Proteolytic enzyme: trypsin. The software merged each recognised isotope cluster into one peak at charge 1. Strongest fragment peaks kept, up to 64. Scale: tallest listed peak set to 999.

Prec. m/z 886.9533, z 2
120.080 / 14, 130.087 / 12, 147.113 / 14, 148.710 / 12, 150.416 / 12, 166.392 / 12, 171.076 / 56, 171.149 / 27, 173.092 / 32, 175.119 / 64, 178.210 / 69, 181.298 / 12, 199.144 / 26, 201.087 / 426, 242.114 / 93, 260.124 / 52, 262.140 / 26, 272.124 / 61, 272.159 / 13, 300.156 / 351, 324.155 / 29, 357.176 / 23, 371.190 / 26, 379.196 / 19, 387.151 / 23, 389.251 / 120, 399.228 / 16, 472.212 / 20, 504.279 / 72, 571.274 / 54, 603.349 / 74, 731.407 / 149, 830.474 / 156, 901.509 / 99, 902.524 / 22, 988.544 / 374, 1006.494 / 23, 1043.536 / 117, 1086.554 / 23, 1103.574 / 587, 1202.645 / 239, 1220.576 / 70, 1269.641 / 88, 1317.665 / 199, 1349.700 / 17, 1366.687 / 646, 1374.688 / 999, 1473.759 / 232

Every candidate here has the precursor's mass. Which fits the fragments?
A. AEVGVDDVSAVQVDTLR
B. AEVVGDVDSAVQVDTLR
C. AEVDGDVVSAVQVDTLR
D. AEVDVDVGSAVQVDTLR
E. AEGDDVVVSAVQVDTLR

B, i.e. AEVVGDVDSAVQVDTLR. Matched b and y fragment ions: 16 for A, 18 for B, 13 for C, 12 for D and 10 for E.

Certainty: 0.99
Identified fragments: y1 = 175.119, y3 = 389.251, y4 = 504.279, y5 = 603.349, y6 = 731.407, y7 = 830.474, y8 = 901.509, y9 = 988.544, y10 = 1103.574, y11 = 1202.645, y12 = 1317.665, y13 = 1374.688, y14 = 1473.759, b2 = 201.087, b3 = 300.156, b4 = 399.228, b6 = 571.274, b13 = 1269.641, y10-NH3 = 1086.554, a2 = 173.092, a3 = 272.159, internal-VV-CO = 171.149, internal-VV = 199.144, internal-VGD = 272.124, internal-VVGD = 371.190, internal-GDVD = 387.151